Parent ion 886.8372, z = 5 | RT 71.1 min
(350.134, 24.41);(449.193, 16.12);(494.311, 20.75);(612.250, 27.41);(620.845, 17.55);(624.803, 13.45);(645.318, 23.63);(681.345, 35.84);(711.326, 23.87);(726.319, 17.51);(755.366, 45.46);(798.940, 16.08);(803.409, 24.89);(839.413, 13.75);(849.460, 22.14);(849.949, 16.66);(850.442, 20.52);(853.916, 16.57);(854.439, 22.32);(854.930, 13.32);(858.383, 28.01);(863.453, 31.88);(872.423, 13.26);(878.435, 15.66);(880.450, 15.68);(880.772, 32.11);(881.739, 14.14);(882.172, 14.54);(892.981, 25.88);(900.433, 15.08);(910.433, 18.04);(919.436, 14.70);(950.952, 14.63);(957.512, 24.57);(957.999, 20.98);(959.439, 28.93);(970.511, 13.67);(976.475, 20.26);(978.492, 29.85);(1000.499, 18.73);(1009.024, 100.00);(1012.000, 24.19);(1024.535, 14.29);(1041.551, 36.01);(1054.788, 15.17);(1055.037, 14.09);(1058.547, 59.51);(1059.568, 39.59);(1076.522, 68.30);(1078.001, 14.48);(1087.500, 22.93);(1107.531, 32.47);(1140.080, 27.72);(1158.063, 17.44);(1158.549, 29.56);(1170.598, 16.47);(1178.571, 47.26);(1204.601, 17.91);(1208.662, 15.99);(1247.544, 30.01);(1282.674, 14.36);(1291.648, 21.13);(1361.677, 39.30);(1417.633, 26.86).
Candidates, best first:
1. VPTSHTRNPEEIPFTSTGAEYVCESTGAFLTEEKVQPHLK (90%)
Mods: none
Elemental formula: C195H301N51O65S
Calculated mass: 4429.1536 Da
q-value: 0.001
Species: Ectocarpus siliculosus
Residues the ladder does not order: V1-E11, P13-F14, S16-G18, G27-L30, T31-Q36, P37-K40
Peak annotations:
494.31  y4
1208.66  y10
798.94  y14 2+
849.46  y15 2+
892.98  y16 2+
957.51  y17 2+
1009.02  y18 2+
1058.55  y19 2+
1140.08  y20 2+
1204.60  y21 2+
624.80  b11 2+
1361.68  b12
681.35  b12 2+
803.41  b14 2+
853.92  b15 2+
976.48  b18 2+
1012.00  b19 2+
1076.52  b20 2+
1158.06  b21 2+
1417.63  b26 2+
1000.50  y18-NH3 2+

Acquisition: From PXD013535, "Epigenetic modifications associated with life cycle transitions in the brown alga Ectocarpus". This one is from Ectocarpus siliculosus. Conditions of this sample: strain: Ec32; material: histones from isolated nuclei; extract: acid-extracted histones, SDS-PAGE gel band, protease digest. For digestion, trypsin was used. The spectra come from Q Exactive HF-X, and fragmentation was by HCD.